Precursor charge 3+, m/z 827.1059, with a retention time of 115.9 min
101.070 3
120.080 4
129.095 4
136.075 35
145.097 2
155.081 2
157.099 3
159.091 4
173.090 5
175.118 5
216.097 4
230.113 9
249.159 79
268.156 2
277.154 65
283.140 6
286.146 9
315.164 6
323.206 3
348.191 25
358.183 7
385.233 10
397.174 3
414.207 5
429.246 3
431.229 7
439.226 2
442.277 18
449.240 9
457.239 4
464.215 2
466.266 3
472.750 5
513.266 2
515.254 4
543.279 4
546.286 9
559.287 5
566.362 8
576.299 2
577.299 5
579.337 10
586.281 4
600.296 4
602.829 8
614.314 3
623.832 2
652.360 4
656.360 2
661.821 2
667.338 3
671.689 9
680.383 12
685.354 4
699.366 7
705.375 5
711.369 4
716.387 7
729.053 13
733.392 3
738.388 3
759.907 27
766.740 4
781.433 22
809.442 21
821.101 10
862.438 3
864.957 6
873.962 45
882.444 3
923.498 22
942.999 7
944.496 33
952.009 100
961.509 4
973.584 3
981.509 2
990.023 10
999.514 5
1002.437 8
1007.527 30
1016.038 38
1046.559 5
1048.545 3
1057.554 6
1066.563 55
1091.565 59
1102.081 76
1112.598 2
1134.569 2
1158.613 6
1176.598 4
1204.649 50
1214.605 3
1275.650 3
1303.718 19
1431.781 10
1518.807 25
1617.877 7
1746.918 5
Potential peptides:
* YLATQGVEVSQVIFYTTHGPIR, probability 0.50
* YIATQGVEVSQVIFYTTHGPIR, probability 0.50
Neutral mass: 2478.296 Da
Annotation (top candidate):
y1: 175.118
y4: 442.277
y5: 579.337
y6: 680.383
y7: 781.433
y8: 944.496
y8 2+: 472.750
y9: 1091.565
y9 2+: 546.286
y10: 1204.649
y10 2+: 602.829
y11: 1303.718
y11 2+: 652.360
y12: 1431.781
y12 2+: 716.387
y13: 1518.807
y13 2+: 759.907
y14: 1617.877
y14 2+: 809.442
y15: 1746.918
y15 2+: 873.962
y16 2+: 923.498
y17 2+: 952.009
y18 2+: 1016.038
y19 2+: 1066.563
y20 2+: 1102.081
y21 2+: 1158.613
b2: 277.154
b3: 348.191
b4: 449.240
b5: 577.299
b7: 733.392
b8: 862.438
b9: 961.509
b11: 1176.598
b12: 1275.650
y15-H2O 2+: 864.957
y17-H2O 2+: 942.999
y18-NH3 2+: 1007.527
y19-H2O 2+: 1057.554
b4-H2O: 431.229
b5-H2O: 559.287
a2: 249.159
p-H2O 3+: 821.101
int. GP: 155.081
int. GV: 157.099
int. SQ: 216.097
int. TQ: 230.113
int. VSQ: 315.164
imm(Q): 101.070
imm(F): 120.080
imm(Y): 136.075

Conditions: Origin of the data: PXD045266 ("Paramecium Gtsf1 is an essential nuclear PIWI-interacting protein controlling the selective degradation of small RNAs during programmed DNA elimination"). Material from Paramecium triaurelia was analysed. Sample conditions: strain: 51; material: whole cells; time: about 1.5 h before onset of autogamy; extract: anti-FLAG immunoprecipitation. Enzymatic digestion was performed using trypsin. Instrument for these spectra: LTQ Orbitrap Elite.